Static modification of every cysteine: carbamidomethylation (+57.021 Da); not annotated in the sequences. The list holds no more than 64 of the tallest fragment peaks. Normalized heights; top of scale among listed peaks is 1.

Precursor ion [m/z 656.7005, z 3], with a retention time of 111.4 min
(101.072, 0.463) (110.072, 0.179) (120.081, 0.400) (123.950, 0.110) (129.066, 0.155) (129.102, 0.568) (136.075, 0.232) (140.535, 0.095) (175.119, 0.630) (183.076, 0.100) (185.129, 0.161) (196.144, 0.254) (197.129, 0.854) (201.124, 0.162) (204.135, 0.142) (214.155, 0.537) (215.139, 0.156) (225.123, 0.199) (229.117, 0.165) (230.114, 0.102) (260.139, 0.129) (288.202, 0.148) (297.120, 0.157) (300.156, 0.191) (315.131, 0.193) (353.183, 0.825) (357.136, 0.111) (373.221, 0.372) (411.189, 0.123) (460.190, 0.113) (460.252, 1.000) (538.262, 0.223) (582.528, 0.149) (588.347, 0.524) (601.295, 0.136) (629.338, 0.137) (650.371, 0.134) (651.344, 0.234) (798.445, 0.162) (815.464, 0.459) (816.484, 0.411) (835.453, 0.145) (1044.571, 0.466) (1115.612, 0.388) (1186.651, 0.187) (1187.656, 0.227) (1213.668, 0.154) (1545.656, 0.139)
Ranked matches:
- QLQADILAATQNLKSPTR (firm)
Modified residues: none
Theoretical neutral mass: 1967.0800 Da
Bond coverage: 9 of 17
Taxon: Homo sapiens
Residues the ladder does not order: Q1-I6, T10-Q11, N12-L13, P16-T17
Matched peaks:
(101.072, 0.463)[a(1)] (110.072, 0.179)[n/a] (120.081, 0.400)[n/a] (123.950, 0.110)[n/a] (129.066, 0.155)[n/a] (129.102, 0.568)[n/a] (136.075, 0.232)[n/a] (140.535, 0.095)[n/a] (175.119, 0.630)[y(1)] (183.076, 0.100)[n/a] (185.129, 0.161)[internal LA] (196.144, 0.254)[n/a] (197.129, 0.854)[n/a] (201.124, 0.162)[internal DI-CO] (204.135, 0.142)[n/a] (214.155, 0.537)[a(2)] (215.139, 0.156)[n/a] (225.123, 0.199)[b(2)-NH3] (229.117, 0.165)[internal DI] (230.114, 0.102)[internal TQ] (260.139, 0.129)[n/a] (288.202, 0.148)[n/a] (297.120, 0.157)[n/a] (300.156, 0.191)[internal ADI] (315.131, 0.193)[internal QAD] (353.183, 0.825)[b(3)-NH3] (357.136, 0.111)[n/a] (373.221, 0.372)[y(3)] (411.189, 0.123)[n/a] (460.190, 0.113)[n/a] (460.252, 1.000)[y(4)] (538.262, 0.223)[b(5)-H2O] (582.528, 0.149)[n/a] (588.347, 0.524)[y(5)] (601.295, 0.136)[n/a] (629.338, 0.137)[n/a] (650.371, 0.134)[y(12)^2] (651.344, 0.234)[b(6)-H2O] (798.445, 0.162)[b(15)^2] (815.464, 0.459)[y(7)] (816.484, 0.411)[n/a] (835.453, 0.145)[b(8)-H2O] (1044.571, 0.466)[y(9)] (1115.612, 0.388)[y(10)] (1186.651, 0.187)[y(11)] (1187.656, 0.227)[y(11)+i] (1213.668, 0.154)[n/a] (1545.656, 0.139)[n/a]

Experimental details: Taxon: Homo sapiens. Proteome study of primary human endothelial cells and fibroblasts activated with interleukin 1-beta, fractionated into secreted, cytoplasmic and nuclear proteins to define cell type-specific inflammatory signatures. This dataset holds the cytoplasmic fraction of stimulated dermal fibroblasts only. Sample details: material: primary fibroblasts; treatment: interleukin 1-beta; extract: cytoplasmic fraction; method: Q Exactive, data-dependent, label-free. Protein digestion was performed with trypsin. Fragmentation mode: HCD.